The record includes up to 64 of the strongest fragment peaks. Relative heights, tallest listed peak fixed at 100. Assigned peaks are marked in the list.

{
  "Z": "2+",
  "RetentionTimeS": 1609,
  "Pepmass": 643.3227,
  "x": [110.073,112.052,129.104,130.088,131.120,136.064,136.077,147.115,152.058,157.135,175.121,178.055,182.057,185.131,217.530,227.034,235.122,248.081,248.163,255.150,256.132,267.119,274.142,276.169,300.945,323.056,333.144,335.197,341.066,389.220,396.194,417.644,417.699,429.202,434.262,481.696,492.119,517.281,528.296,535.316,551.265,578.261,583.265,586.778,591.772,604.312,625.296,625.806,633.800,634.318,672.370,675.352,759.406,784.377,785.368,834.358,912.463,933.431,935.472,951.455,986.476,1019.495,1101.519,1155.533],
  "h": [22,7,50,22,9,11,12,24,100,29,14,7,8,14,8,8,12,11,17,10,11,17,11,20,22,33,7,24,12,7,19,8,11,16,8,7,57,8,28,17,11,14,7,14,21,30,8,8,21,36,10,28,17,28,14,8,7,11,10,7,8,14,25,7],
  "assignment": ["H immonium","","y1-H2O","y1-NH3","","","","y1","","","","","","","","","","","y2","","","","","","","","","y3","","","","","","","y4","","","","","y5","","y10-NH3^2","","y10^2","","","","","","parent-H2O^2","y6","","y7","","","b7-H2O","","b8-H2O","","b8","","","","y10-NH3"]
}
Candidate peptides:
1) LHEM(ox)SHTVSTK | low, 50%
2) LH(ox)EMSHTVSTK | low, 45%
The doubt is over which residue is modified.

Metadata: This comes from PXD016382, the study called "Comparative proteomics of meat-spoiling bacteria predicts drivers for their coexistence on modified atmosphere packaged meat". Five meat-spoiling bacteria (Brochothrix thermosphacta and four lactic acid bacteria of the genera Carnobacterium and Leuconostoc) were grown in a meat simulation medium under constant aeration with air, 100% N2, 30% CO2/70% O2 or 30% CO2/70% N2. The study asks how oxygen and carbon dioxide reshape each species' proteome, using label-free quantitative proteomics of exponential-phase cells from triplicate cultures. Conditions of this sample: material: bacterial cells; medium: meat simulation medium; time: exponential growth phase. Protease: trypsin. Run on Q Exactive HF-X, fragmented with HCD.